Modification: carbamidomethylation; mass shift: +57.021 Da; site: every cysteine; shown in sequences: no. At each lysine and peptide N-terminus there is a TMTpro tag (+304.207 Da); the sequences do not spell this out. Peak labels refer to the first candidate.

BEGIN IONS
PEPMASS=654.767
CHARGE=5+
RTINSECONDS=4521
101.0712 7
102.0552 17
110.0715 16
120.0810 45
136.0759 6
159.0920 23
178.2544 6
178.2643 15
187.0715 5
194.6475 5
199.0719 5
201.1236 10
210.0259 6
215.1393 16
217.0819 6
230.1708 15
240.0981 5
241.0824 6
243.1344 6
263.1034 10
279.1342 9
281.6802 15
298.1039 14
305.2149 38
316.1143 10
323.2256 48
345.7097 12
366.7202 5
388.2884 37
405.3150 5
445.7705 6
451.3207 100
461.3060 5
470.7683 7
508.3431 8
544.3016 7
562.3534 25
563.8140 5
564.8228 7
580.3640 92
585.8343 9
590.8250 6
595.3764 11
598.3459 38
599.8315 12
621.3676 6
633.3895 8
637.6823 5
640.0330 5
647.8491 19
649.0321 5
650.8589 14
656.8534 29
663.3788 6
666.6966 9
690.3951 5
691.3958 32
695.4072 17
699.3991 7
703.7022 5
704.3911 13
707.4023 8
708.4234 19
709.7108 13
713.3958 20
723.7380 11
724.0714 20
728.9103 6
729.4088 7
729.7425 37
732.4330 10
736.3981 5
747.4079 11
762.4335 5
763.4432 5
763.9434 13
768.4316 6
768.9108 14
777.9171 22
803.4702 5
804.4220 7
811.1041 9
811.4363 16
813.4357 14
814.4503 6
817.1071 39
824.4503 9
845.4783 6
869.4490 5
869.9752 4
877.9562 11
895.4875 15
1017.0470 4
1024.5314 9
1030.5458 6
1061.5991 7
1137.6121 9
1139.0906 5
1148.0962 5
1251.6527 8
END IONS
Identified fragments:
101.0712  imm. Q
102.0552  imm. E
110.0715  imm. H
120.0810  imm. F
159.0920  imm. W
201.1236  int(SI)
215.1393  int(LE-CO)
243.1344  int(LE)
263.1034  int(FD)
281.6802  y(2)-H2O²⁺
305.2149  whole tag
345.7097  y(3)-H2O²⁺
451.3207  y(1)
562.3534  y(2)-H2O
580.3640  y(2)
590.8250  b(7)-H2O²⁺
599.8315  b(7)²⁺
633.3895  int(AEK)
647.8491  b(8)-H2O²⁺
656.8534  b(8)²⁺
691.3958  y(12)³⁺
695.4072  int(KFD)
704.3911  b(9)-H2O²⁺
708.4234  y(3)
713.3958  b(9)²⁺
729.7425  b(13)³⁺
762.4335  int(EAEK)
768.9108  b(10)-H2O²⁺
777.9171  b(10)²⁺
813.4357  b(11)²⁺
817.1071  b(15)³⁺
824.4503  int(EKFD)
869.4490  b(12)-NH3²⁺
877.9562  b(12)²⁺
1061.5991  b(6)
Peptide: ELWQSIHNLEAEKFDLQEK
Estimated confidence: 99%
Formula: C130[13C]21H236N30[15N]6O43
Calculated mass: 3268.7914 Da
Matched intensity: 56%
Bond coverage: 12 of 18
Organism: Mus musculus
Measured neutral mass: 3268.799 Da

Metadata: The sample was taken from Mus musculus. Sample conditions: material: heart. Proteolytic enzyme: trypsin. Instrument = Orbitrap Fusion Lumos; fragmentation = HCD.